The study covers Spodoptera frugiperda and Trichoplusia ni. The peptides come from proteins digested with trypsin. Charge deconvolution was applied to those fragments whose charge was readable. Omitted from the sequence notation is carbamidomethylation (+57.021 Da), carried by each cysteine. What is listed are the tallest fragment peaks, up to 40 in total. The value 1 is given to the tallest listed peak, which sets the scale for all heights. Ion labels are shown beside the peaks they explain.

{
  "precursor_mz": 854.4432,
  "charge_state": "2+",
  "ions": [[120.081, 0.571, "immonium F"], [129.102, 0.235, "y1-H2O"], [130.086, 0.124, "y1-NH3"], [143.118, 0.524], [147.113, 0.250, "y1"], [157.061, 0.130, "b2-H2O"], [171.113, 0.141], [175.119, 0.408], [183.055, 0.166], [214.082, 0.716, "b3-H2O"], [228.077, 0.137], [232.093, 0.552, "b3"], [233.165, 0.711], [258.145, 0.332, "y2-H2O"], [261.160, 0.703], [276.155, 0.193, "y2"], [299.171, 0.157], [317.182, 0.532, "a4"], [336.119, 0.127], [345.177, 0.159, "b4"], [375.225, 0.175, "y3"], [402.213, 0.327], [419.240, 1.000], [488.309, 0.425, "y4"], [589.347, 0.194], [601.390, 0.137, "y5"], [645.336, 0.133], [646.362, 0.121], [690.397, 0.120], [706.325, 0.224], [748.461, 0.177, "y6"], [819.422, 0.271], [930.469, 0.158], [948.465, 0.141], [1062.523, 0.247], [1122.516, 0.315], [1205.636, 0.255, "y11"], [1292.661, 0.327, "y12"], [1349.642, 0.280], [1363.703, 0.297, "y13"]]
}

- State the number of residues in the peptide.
  17 residues.

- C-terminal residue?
  Lysine, symbol K.

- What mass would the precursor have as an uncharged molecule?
  Evaluating 2 × (m/z − 1.00728) gives 1706.872 Da.

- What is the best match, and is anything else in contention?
  SSGIASGGEDVFILVEK
Reliability: 0.99
Alternative assignments: -

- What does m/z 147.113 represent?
  The ion observed at m/z 147.113 is y1. It represents the last residue (K), charge 1+.

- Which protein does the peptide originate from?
  Uncharacterized protein LOC118268244 (LOC118268244, A0A9R0F6E5, Spodoptera frugiperda), residues 247 to 263; number of other genes with the same peptide: 1.

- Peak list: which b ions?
  b3 and b4.

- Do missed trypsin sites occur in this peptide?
  No site was missed.